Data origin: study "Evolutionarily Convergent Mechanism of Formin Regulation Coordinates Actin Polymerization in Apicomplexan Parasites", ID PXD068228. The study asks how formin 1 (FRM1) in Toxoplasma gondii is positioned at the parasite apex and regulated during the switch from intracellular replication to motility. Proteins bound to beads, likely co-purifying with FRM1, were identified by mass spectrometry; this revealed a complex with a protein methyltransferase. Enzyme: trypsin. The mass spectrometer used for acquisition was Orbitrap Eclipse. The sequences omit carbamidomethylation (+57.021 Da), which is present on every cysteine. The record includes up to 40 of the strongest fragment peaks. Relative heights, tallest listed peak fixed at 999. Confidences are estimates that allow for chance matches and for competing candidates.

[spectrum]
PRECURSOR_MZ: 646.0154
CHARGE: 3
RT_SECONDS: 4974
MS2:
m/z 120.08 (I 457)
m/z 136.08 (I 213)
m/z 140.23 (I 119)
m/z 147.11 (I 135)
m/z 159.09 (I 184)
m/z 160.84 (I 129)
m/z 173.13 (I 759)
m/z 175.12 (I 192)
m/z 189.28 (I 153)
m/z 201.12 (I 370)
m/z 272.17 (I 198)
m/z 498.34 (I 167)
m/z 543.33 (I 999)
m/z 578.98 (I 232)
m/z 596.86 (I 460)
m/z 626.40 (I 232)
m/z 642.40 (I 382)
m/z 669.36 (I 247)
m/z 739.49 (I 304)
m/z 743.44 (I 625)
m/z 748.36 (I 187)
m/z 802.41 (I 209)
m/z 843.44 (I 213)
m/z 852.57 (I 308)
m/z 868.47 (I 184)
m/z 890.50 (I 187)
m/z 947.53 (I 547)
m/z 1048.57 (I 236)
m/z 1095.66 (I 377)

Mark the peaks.
y1 +R = 175.12 | y2 +P = 272.17 | y5 +GLT = 543.33 | y6 +V = 642.40 | y7 +T = 743.44 | y8 +F = 890.50 | y9 +G = 947.53 | y16++ = 868.47 | b2 +TV = 201.12 | b7 = 748.36 | b8-H2O = 843.44 | a2 = 173.13 | imm F = 120.08 | imm Y = 136.08

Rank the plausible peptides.
TVYAQQGLQGFTVGLTPR
Chance of being right: 99%
Probable second peptide in the scan: VPNELLQPLLR, 2+, precursor 646.39. Ions: y4 = 498.34 | y5 = 626.40 | y6 = 739.49 | y7 = 852.57 | y9 = 1095.66